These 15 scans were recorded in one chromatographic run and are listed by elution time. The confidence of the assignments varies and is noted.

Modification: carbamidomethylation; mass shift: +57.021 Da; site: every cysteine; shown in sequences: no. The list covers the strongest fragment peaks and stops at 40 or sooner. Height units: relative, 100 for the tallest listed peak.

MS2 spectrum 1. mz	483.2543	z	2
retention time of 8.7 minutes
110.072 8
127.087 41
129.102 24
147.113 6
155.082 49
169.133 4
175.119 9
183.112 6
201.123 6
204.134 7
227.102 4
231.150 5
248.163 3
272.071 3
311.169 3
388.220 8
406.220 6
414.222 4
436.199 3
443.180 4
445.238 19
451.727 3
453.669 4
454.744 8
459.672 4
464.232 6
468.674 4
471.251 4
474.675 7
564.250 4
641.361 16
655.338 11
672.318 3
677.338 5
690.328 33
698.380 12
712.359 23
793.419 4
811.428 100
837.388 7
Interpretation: KFPESETK - 90%
Calculated mass: 964.4866 Da | Backbone bonds with an ion: 5 of 7
Interpreted peaks: 129.10 y1-H2O, 147.11 y1, 248.16 y2, 464.23 y4, 672.32 y6-H2O, 690.33 y6, 837.39 y7

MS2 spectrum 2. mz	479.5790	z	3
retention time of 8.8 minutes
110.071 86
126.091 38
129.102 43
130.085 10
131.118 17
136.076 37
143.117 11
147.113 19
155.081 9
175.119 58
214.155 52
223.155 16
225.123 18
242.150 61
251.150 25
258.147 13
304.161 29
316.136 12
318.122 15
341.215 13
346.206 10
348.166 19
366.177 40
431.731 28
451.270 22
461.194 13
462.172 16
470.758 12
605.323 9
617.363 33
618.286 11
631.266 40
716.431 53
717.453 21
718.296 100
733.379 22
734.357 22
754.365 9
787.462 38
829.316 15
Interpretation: GSHLATHGALTESR - 60%; else YADQEVPRSPFK - 10%
The fragments do not clearly separate these candidates.
Interpreted peaks (best match): 110.07 immonium H, 175.12 y1, 605.32 y5, 733.38 y7

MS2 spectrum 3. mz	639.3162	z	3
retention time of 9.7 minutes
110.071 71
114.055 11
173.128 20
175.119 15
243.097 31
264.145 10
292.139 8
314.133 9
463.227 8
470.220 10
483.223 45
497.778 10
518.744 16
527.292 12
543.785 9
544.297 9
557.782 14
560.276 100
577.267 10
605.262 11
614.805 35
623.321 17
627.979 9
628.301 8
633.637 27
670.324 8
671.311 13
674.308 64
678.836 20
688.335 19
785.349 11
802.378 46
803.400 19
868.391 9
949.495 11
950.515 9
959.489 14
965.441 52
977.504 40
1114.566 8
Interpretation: LRQEIYSSHNQPSSGGR - 90%
Calculated mass: 1914.9296 Da | Backbone bonds with an ion: 7 of 16
Interpreted peaks: 110.07 immonium H, 175.12 y1, 264.15 b4++, 463.23 y5, 470.22 y9++, 527.29 b4, 557.78 b9++, 560.28 y6, 614.81 b10++, 633.64 p-NH3+++, 670.32 y7-H2O, 671.31 y7-NH3, 678.84 b11++, 688.34 y7, 785.35 y8-NH3, 802.38 y8, 959.49 b8-H2O, 977.50 b8, 1114.57 b9

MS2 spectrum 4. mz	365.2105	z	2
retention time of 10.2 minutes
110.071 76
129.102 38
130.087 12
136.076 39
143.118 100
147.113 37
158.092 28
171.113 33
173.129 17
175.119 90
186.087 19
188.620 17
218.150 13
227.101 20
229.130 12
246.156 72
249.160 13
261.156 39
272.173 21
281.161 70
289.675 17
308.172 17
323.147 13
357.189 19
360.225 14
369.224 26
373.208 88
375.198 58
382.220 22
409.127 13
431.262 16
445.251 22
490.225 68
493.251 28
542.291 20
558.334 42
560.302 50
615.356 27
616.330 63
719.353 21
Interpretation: ISGVPEK - 85%
Calculated mass: 728.4069 Da | Backbone bonds with an ion: 3 of 6
Interpreted peaks: 129.10 y1-H2O, 130.09 y1-NH3, 147.11 y1, 173.13 a2, 373.21 y3, 616.33 y6

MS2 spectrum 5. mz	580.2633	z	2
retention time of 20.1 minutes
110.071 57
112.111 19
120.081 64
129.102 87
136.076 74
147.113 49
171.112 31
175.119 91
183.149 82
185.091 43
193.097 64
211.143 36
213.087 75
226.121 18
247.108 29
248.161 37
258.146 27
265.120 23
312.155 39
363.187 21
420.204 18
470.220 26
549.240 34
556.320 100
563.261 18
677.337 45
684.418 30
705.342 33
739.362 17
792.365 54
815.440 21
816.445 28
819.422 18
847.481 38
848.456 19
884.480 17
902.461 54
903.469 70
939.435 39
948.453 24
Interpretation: GYFDKEMNR - 99%
Calculated mass: 1158.5128 Da | Backbone bonds with an ion: 6 of 8
Interpreted peaks: 120.08 immonium F, 136.08 immonium Y, 175.12 y1, 193.10 a2, 420.20 y3, 470.22 y7++, 549.24 y4, 677.34 y5, 792.37 y6, 939.44 y7

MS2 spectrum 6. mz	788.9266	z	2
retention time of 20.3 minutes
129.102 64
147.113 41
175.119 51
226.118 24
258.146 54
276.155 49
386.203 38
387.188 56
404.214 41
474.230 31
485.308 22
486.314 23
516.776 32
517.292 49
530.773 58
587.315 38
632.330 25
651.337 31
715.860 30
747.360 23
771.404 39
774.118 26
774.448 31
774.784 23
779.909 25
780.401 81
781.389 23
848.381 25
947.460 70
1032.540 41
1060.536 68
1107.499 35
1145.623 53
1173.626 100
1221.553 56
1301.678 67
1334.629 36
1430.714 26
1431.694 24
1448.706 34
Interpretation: KFREEEQLLQEK - 90%
Calculated mass: 1575.8257 Da | Backbone bonds with an ion: 5 of 11
Interpreted peaks: 129.10 y1-H2O, 147.11 y1, 258.15 y2-H2O, 276.16 y2, 386.20 y3-H2O, 387.19 y3-NH3, 404.21 y3, 474.23 b7++, 517.29 y4, 530.77 b8++, 587.32 b9++, 651.34 b10++, 715.86 b11++, 779.91 p-H2O++, 780.40 p-NH3++, 947.46 b7, 1032.54 a8, 1060.54 b8, 1145.62 a9, 1173.63 b9, 1301.68 b10, 1430.71 b11, 1431.69 y11-NH3
Looks chimeric with: KNINCSIDESLQR (2+), giving 175.12 y1, 632.33 y5, 747.36 y6, 1107.50 y9, 1221.55 y10, 1334.63 y11

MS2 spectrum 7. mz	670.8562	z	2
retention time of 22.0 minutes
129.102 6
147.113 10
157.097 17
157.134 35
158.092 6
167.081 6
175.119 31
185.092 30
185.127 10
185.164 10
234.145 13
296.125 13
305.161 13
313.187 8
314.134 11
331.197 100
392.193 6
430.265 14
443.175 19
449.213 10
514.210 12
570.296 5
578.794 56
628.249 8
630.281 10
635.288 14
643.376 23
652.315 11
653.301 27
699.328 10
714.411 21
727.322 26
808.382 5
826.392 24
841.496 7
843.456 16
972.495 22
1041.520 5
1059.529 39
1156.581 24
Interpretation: ALPSEEAGGVVPSK - 99%
Calculated mass: 1339.6983 Da | Backbone bonds with an ion: 10 of 13
Interpreted peaks: 129.10 y1-H2O, 147.11 y1, 157.10 int(GV), 157.13 a2, 167.08 int(PS-H2O), 185.09 int(PS), 185.13 b2, 234.15 y2, 296.13 int(PSE-H2O), 313.19 y3-H2O, 314.13 int(PSE), 331.20 y3, 430.27 y4, 443.18 int(PSEE), 514.21 int(PSEEA), 578.79 y12++, 643.38 y7, 714.41 y8, 843.46 y9, 972.50 y10, 1041.52 y11-H2O, 1059.53 y11, 1156.58 y12

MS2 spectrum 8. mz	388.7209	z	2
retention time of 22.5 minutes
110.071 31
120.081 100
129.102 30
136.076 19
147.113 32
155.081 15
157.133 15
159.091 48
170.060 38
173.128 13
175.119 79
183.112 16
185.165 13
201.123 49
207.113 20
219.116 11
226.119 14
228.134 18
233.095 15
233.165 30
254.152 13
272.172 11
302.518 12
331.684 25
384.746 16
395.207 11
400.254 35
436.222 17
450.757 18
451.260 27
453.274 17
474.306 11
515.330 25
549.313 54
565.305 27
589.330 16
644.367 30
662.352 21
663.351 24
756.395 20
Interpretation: LNIM(+15.99)AAK - 60%; else LNIASMK - 15%
The fragments do not clearly separate these candidates.
Interpreted peaks (best match): 129.10 y1-H2O, 147.11 y1, 201.12 y2-NH3, 228.13 b2, 436.22 y4, 549.31 y5, 663.35 y6

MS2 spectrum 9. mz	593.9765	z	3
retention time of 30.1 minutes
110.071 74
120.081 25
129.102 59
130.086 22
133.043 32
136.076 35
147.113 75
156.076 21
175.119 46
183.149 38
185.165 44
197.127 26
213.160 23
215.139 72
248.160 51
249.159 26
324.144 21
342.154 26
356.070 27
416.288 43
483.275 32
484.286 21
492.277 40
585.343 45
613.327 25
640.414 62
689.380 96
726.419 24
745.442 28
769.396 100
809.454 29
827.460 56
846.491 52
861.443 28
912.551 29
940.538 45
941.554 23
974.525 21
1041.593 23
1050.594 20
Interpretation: ELCGGGRPSPEPAALLR - 90%
Calculated mass: 1778.9098 Da | Backbone bonds with an ion: 5 of 16
Interpreted peaks: 133.04 immonium C(cam), 175.12 y1, 215.14 a2, 640.41 y6, 689.38 y14++, 769.40 y15++, 1050.59 y10
Looks chimeric with: RVLDELTLTK (2+), giving 147.11 y1, 248.16 y2, 484.29 b4, 613.33 b5, 726.42 b6, 827.46 b7, 940.54 b8, 1041.59 b9

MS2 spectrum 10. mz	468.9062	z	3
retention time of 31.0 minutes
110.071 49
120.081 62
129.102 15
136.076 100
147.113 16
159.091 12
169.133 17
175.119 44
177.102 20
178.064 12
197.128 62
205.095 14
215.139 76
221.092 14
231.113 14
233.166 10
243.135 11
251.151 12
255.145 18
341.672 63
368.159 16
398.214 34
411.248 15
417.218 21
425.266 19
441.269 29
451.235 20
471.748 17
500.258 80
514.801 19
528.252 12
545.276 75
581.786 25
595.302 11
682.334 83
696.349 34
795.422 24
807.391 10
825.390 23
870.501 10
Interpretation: ELYGFLHQQNR - 99%
Calculated mass: 1403.6946 Da | Backbone bonds with an ion: 8 of 10
Interpreted peaks: 110.07 immonium H, 120.08 immonium F, 136.08 immonium Y, 175.12 y1, 177.10 int(GF-CO), 205.10 int(GF), 215.14 a2, 221.09 int(YG), 243.14 b2, 251.15 int(LH), 341.67 y5++, 368.16 int(YGF), 398.21 y6++, 417.22 y3, 471.75 y7++, 500.26 y8++, 528.25 y4-NH3, 545.28 y4, 581.79 y9++, 682.33 y5, 795.42 y6

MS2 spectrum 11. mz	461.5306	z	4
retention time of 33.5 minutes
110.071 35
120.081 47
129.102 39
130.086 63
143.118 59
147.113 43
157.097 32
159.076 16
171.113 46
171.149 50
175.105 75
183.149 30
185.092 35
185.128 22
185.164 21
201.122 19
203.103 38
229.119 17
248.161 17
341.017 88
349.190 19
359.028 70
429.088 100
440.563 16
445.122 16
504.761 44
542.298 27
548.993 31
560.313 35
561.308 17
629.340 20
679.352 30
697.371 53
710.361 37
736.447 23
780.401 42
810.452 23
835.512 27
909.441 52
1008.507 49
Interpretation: VVAVRPAIQVLHNTGLR - 90%
Calculated mass: 1842.0952 Da | Backbone bonds with an ion: 4 of 16
Interpreted peaks: 110.07 immonium H, 171.15 a2, 349.19 y6++, 542.30 y5-H2O, 548.99 y15+++, 560.31 y5, 679.35 y6-H2O, 697.37 y6, 810.45 y7

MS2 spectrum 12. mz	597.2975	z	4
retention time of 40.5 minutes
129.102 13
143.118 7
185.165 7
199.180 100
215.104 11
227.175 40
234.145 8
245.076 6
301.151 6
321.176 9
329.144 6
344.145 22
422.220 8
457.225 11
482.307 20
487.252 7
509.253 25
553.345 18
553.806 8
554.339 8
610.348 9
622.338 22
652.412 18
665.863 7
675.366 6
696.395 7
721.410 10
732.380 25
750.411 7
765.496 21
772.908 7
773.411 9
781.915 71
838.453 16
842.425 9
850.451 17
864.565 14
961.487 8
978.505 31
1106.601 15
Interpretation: GITCFLVDGDTEGLHVGKPENK - 60%
Interpreted peaks: 129.10 y1-H2O, 143.12 a2, 487.25 y4, 773.41 b7-H2O
Looks chimeric with: IIVDELKQEVISTSSK (3+), giving 227.18 b2, 234.15 y2, 321.18 y3, 509.25 y5, 622.34 y6, 721.41 y7, 850.45 y8, 978.51 y9, 1106.60 y10

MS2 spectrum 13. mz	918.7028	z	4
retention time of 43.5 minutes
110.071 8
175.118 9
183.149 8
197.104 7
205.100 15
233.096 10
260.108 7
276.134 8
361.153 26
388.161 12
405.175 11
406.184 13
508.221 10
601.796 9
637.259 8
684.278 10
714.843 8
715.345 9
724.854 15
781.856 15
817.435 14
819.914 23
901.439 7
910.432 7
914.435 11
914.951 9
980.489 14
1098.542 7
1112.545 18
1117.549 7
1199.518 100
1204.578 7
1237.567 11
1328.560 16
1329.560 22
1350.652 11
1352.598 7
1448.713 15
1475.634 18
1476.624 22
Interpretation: GRPEPGRPEPEPEPLPVCTQPFSHYGQALCLR - 90%
Calculated mass: 3670.7773 Da | Backbone bonds with an ion: 9 of 31
Interpreted peaks: 110.07 immonium H, 175.12 y1, 197.10 b2-NH3, 361.15 int(VCT), 388.16 int(SHY), 601.80 b11++, 714.84 b13++, 715.35 b13++ M+1, 724.85 y12++, 817.44 y7, 819.91 b15++, 910.43 y15-H2O++, 914.44 p-NH3++++, 980.49 y8, 1112.55 b20++, 1117.55 y9, 1204.58 y10, 1448.71 y12

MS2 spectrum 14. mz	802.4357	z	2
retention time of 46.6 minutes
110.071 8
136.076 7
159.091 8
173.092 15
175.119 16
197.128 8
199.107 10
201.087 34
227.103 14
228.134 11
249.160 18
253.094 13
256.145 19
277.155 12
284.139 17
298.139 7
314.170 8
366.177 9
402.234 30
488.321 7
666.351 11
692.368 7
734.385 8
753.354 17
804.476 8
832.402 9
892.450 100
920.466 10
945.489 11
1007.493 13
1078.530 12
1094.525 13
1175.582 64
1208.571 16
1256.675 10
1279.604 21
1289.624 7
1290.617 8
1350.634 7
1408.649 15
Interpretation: YIAPTILTDVDPGTK - 90%
Calculated mass: 1602.8505 Da | Backbone bonds with an ion: 6 of 14
Interpreted peaks: 136.08 immonium Y, 249.16 a2, 277.16 b2, 366.18 y7++, 402.23 y4, 832.40 y8, 945.49 y9, 1256.68 y12
Looks chimeric with: VPEANSSWMDTVIR (2+), giving 175.12 y1, 197.13 b2, 488.32 y4, 734.39 y6, 920.47 y7, 1007.49 y8, 1094.53 y9, 1208.57 y10, 1279.60 y11, 1408.65 y12

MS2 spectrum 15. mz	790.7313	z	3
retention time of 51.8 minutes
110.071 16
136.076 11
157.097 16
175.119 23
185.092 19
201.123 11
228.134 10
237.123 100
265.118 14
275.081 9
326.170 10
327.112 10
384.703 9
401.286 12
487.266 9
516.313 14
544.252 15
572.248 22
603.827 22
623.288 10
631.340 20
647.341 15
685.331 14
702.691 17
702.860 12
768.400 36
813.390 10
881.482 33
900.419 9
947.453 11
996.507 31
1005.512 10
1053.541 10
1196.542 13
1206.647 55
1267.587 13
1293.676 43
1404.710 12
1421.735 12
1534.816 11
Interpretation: TYPSCGGLLQSPIDLHDDILR - 99%
Calculated mass: 2369.1685 Da | Backbone bonds with an ion: 12 of 20
Interpreted peaks: 110.07 immonium H, 136.08 immonium Y, 157.10 int(PS-CO), 175.12 y1, 185.09 int(PS), 228.13 int(GGL), 237.12 a2, 265.12 b2, 275.08 int(CGG), 326.17 int(PID), 384.70 y6++, 401.29 y3, 516.31 y4, 572.25 int(PSCGGL), 603.83 y10++, 631.34 y5, 647.34 y11++, 702.69 y19+++, 702.86 y12-NH3++, 768.40 y6, 881.48 y7, 996.51 y8, 1053.54 y19++, 1206.65 y10, 1293.68 y11, 1404.71 y12-NH3, 1421.74 y12, 1534.82 y13

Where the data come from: Sample species: Bos taurus. Recorded for this sample: strain: Holstein; material: rumen epithelium. Protein digestion was performed with trypsin. Spectra were acquired by HCD fragmentation; the instrument was Q Exactive HF.